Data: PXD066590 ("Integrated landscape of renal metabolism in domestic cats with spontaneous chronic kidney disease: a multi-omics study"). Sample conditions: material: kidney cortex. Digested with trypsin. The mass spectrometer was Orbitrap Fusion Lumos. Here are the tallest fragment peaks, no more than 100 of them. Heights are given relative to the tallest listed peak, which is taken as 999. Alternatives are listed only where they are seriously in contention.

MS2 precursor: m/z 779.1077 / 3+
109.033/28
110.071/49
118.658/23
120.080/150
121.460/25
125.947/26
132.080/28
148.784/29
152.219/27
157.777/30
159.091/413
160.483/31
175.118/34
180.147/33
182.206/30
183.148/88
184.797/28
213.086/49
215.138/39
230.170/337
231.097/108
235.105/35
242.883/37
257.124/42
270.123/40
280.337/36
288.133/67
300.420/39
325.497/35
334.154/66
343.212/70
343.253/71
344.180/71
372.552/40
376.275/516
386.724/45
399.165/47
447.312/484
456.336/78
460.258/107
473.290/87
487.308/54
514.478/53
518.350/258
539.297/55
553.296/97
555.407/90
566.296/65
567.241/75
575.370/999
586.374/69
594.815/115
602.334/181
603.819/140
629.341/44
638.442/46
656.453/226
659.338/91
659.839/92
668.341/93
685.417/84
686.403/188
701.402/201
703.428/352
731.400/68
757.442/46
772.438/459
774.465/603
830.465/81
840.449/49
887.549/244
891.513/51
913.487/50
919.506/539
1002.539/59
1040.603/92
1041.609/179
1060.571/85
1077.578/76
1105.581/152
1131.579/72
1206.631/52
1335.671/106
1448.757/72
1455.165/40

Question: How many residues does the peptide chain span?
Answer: Residue count: 17.

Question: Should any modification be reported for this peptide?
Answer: Yes, this peptide has a TMT 6/10/11-plex tag on K2 and a TMT 6/10/11-plex tag on K17.

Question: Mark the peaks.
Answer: 376.28 = y1, 447.31 = y2, 518.35 = y3, 575.37 = y4, 703.43 = y5, 774.47 = y6, 887.55 = y7, 473.29 = b2, 602.33 = b3, 701.40 = b4, 772.44 = b5, 386.72 = b5^2, 919.51 = b6, 460.26 = b6^2, 1105.58 = b7, 553.30 = b7^2, 1206.63 = b8, 603.82 = b8^2, 1335.67 = b9, 668.34 = b9^2, 1448.76 = b10, 686.40 = y5-NH3, 757.44 = y6-NH3, 594.82 = b8-H2O^2, 659.34 = b9-H2O^2, 891.51 = a6, 213.09 = internal-TE-H2O, 231.10 = internal-TE, 257.12 = internal-AQG, 270.12 = internal-WT-H2O, 288.13 = internal-WT, 334.15 = internal-FW, 344.18 = internal-TEL, 487.31 = internal-K(+229.16)E, 586.37 = internal-K(+229.16)EV, 120.08 = imm(F), 159.09 = imm(W), 230.17 = tag ion, 659.84 = b9-H2O^2 isotope

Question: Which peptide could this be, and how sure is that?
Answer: DK(+229.16)EVAFWTELLAQGAAK(+229.16)
Confidence: 0.99

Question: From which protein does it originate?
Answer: Carboxylic ester hydrolase (CES1, A0ABI7W0T3), residues 562 to 578; it is shared, with other genes numbering 1.

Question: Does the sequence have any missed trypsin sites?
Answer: Count: 1. Location: after K2.